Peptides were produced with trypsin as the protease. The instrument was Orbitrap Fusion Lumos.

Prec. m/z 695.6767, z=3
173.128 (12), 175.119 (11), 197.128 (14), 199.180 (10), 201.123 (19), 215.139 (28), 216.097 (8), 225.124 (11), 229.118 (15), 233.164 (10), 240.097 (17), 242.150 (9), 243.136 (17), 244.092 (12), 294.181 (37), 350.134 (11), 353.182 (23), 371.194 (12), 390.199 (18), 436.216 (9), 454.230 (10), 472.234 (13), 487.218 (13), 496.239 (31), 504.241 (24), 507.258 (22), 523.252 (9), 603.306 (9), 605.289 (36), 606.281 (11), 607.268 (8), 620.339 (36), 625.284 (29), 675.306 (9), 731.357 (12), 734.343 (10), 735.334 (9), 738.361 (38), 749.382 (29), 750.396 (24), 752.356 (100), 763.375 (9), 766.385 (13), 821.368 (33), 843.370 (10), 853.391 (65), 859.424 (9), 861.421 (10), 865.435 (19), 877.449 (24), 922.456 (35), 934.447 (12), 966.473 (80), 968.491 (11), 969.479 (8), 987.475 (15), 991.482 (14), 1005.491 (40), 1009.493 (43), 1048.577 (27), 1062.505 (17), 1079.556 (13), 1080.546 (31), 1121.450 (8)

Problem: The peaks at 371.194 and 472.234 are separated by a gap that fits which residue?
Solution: A residue mass of 101.048, that of threonine (T), matches the observed gap of 101.040.

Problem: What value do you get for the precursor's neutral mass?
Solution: Using (m/z − 1.00728) × 3, the mass is 2084.008 Da.

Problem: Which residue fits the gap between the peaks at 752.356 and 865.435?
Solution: The two peaks differ by 113.079; this matches leucine or isoleucine (L/I), residue mass 113.084.

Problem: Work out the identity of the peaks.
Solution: 201.123 is int DL-CO; 215.139 is a2; 216.097 is int TN; 225.124 is b2-H2O; 229.118 is int DL; 242.150 is int IQ; 243.136 is b2; 244.092 is int NE; 350.134 is int SFD; 353.182 is b3-H2O; 371.194 is b3; 390.199 is y3; 454.230 is b4-H2O; 472.234 is b4; 487.218 is y4-NH3; 496.239 is y9-H2O 2+; 504.241 is y4; 605.289 is y5; 734.343 is y6-H2O; 735.334 is y6-NH3; 752.356 is y6; 821.368 is b7; 865.435 is y7; 922.456 is y8; 934.447 is b8; 969.479 is y18-H2O 2+; 987.475 is b9-H2O; 991.482 is y9-H2O; 1005.491 is b9; 1009.493 is y9; 1062.505 is y10-H2O; 1080.546 is y10

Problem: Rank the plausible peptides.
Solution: EIQTSFDLAASGIFTNNEK
Estimated confidence: 99%
Could also be: none in contention

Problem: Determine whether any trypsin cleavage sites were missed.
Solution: Missed sites: 0.